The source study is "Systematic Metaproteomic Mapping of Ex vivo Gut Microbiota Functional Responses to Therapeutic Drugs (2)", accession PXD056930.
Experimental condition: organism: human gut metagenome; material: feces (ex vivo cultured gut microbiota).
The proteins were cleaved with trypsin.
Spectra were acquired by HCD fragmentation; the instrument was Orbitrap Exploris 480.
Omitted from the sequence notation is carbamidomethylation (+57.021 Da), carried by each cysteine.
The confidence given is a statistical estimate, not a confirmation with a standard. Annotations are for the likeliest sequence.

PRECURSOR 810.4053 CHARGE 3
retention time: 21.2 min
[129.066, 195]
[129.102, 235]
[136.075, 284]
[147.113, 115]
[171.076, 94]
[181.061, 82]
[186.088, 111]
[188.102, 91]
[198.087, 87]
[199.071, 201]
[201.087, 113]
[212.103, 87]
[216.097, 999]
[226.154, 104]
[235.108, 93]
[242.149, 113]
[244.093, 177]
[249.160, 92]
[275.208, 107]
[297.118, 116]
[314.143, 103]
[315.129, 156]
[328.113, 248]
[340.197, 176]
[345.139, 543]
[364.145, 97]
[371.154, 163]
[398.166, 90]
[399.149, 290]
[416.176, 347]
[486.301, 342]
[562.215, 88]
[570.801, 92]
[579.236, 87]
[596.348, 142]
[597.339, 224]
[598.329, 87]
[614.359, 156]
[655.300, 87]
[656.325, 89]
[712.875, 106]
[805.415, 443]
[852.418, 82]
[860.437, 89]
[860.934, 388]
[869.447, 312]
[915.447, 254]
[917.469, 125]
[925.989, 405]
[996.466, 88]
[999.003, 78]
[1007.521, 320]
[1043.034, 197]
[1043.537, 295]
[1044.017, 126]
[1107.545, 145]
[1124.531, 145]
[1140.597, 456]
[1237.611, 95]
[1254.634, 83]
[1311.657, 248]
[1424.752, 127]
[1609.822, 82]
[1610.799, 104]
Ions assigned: 129.102 -> y(1)-H2O, 136.075 -> immonium Y, 147.113 -> y(1), 186.088 -> internal-QG, 188.102 -> a(2), 198.087 -> b(2)-H2O, 199.071 -> b(2)-NH3, 201.087 -> internal-EA, 212.103 -> internal-NP, 216.097 -> b(2), 226.154 -> internal-PK, 235.108 -> internal-AY, 242.149 -> internal-LQ, 244.093 -> internal-NE, 275.208 -> y(2), 297.118 -> internal-NEA-H2O, 314.143 -> internal-QGQ, 315.129 -> internal-NEA, 328.113 -> b(3)-NH3, 340.197 -> internal-NPK, 345.139 -> b(3), 398.166 -> b(4)-H2O, 399.149 -> b(4)-NH3, 416.176 -> b(4), 486.301 -> y(4), 562.215 -> b(5)-NH3, 570.801 -> y(10)++, 579.236 -> b(5), 597.339 -> y(5)-NH3, 614.359 -> y(5), 655.300 -> internal-PKGEDQ, 656.325 -> y(12)++, 712.875 -> y(13)++, 805.415 -> y(15)++, 860.437 -> y(16)-H2O++, 860.934 -> y(16)-NH3++, 869.447 -> y(16)++, 915.447 -> y(8), 917.469 -> y(17)-NH3++, 925.989 -> y(17)++, 999.003 -> y(18)-NH3++, 1007.521 -> y(18)++, 1043.034 -> y(19)++, 1043.537 -> y(9), 1107.545 -> y(20)++, 1140.597 -> y(10), 1237.611 -> y(11)-NH3, 1254.634 -> y(11), 1311.657 -> y(12), 1424.752 -> y(13), 1609.822 -> y(15)
Peptide: TNEAYLQGQLGNPKGEDQPNKK
Chance of being right: 0.99
Lower-ranked matches: none
Modified residues: none; Chemical formula: C103H165N31O37; Mass error: -1.7 ppm; Cleavages seen: 16 of 21; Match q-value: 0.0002; Neutral mass: 2428.194 Da